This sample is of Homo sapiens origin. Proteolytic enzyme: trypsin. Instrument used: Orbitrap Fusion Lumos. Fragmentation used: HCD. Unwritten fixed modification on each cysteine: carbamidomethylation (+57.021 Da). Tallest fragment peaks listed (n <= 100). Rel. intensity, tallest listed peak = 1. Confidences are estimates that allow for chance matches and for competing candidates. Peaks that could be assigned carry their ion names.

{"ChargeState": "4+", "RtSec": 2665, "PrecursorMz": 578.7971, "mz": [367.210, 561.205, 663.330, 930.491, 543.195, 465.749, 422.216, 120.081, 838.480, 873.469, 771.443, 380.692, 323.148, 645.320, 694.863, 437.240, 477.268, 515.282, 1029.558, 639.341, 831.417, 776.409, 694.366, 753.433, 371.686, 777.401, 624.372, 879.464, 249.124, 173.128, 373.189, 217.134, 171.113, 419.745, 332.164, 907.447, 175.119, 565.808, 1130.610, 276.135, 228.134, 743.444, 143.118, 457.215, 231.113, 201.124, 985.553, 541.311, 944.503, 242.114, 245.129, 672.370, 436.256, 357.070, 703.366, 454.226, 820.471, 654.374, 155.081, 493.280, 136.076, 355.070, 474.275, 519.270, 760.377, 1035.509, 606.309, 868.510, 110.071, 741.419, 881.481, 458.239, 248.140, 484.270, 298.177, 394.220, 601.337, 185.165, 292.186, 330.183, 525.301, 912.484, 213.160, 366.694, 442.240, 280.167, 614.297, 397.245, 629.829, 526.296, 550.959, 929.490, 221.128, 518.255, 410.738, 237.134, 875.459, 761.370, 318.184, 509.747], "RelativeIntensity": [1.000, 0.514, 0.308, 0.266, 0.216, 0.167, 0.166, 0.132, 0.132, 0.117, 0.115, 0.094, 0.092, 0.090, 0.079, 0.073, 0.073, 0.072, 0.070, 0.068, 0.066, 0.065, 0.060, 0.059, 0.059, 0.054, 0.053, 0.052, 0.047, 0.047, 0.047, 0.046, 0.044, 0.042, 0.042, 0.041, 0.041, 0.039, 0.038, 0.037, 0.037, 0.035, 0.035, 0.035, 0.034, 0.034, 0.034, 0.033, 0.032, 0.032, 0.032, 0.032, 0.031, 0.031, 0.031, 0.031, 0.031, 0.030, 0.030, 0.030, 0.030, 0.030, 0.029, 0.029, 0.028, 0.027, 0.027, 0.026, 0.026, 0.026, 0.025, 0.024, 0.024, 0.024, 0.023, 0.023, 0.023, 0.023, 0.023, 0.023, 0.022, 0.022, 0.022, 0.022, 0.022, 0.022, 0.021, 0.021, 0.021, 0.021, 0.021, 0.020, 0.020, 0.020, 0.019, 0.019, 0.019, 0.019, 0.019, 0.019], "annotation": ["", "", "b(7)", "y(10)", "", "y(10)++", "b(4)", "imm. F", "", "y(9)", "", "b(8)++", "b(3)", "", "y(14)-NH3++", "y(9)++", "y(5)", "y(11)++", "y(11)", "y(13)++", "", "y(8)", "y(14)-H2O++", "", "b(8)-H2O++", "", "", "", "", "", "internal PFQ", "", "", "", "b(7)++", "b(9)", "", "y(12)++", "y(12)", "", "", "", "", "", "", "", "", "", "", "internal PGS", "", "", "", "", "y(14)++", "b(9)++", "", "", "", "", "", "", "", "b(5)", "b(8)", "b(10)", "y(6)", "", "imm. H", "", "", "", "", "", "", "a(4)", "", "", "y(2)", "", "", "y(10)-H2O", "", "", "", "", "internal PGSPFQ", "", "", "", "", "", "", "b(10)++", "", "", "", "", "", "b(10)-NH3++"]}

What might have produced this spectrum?
1. GQHVPGSPFQFTVGPLGEGGAHK[+8.0142] (confidence 99%)

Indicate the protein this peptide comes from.
Filamin-A (FLNA, P21333), residues 2218 to 2240 (shared; other genes: 1).

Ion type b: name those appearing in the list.
b3, b4, b5, b7, b8, b9 and b10.